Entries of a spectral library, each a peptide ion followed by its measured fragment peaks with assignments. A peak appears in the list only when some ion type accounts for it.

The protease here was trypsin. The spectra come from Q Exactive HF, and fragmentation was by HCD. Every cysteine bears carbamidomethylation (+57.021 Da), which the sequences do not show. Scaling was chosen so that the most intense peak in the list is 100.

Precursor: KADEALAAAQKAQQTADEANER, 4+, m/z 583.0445
175.119	18	y1
200.103	13	internal-AQ
200.140	8	b2
217.083	9	internal-DE-CO
245.077	13	internal-DE
316.113	14	internal-ADE
328.198	8	internal-AQK
418.206	15	y3
429.196	4	internal-DEAL
489.242	13	y4
515.246	14	b5
618.284	48	y5
628.333	52	b6
680.827	7	y12^2+
681.362	10	b7-H2O
699.368	59	b7
733.311	100	y6
754.898	4	b15-NH3^2+
770.405	36	b8
804.347	52	y7
807.389	9	y15-NH3^2+
815.897	10	y15^2+
841.442	9	b9
969.500	10	b10
1161.511	10	y10
Probability correct: 90%

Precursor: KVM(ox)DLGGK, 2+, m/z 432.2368
72.082	39	imm(V)
84.082	100	imm(K-NH3)
86.097	50	imm(L/I)
88.040	6	imm(D)
101.108	5	a1
129.103	46	y1-H2O
130.087	7	y1-NH3
147.113	7	y1
186.124	3	y2-H2O
204.135	6	y2
261.157	6	y3
374.242	9	y4
400.238	3	parent-CH4SO^2+
423.725	3	parent-NH3^2+
489.269	2	y5
572.306	4	y6-CH4SO
636.303	4	y6
671.377	6	y7-CH4SO
735.377	2	y7
Probability correct: 99%